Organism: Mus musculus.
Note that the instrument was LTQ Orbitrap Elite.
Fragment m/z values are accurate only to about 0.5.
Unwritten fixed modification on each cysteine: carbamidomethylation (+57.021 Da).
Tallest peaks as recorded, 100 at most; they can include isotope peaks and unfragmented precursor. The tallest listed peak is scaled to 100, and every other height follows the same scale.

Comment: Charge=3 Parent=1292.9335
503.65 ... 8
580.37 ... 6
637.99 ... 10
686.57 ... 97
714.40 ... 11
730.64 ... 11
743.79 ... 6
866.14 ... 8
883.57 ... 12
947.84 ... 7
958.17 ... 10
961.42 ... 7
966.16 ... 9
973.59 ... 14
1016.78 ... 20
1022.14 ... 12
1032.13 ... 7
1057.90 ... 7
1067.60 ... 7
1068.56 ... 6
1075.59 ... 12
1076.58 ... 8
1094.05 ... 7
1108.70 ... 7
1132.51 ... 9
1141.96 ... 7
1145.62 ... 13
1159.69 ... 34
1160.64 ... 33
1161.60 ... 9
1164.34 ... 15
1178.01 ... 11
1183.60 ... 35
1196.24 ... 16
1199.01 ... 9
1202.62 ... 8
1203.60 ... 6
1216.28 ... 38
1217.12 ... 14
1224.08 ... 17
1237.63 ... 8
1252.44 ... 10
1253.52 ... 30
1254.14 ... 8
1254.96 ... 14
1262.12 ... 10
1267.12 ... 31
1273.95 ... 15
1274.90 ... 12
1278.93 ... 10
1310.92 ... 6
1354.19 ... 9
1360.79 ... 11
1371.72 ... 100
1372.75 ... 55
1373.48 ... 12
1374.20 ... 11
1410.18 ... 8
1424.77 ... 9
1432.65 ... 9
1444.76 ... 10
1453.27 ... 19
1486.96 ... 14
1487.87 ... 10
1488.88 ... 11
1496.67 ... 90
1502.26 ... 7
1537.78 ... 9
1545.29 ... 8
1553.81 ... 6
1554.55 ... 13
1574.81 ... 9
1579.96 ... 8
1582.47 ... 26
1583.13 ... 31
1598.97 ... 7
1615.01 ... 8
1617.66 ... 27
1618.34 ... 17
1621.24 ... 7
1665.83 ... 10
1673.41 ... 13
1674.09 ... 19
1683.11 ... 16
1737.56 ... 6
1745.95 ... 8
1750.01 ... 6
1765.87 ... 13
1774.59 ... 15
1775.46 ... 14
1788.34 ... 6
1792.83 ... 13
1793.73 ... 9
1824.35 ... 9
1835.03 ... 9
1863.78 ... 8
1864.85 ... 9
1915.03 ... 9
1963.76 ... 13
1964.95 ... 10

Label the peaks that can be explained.
y10^2 = 580.37, y11^2 = 637.99, y12^2 = 686.57, b8 = 714.40, y6 = 730.64, b11 or b20-H2O^2 = 973.59, y17^2 = 1022.14, y18^2 = 1057.90, b21^2 = 1075.59, y10 = 1159.69, y32^3 = 1164.34, y33^3 = 1183.60, b23^2 = 1196.24, y34^3 = 1216.28, b24^2 = 1253.52, y12 = 1371.72, y12 iso1 = 1372.75, y13 = 1486.96, y13 iso1 = 1487.87, y26^2 = 1496.67, y27^2 = 1553.81, y28^2 = 1582.47, y14 = 1615.01, y29^2 = 1617.66, y32^2 = 1745.95, y33^2 = 1774.59, b19 = 1835.03, b20 = 1963.76, b20 iso1 = 1964.95

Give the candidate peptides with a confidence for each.
- MVVGGAQAGDSGTYHCTAAEWIQDPDGSWVQVAEKR 0.99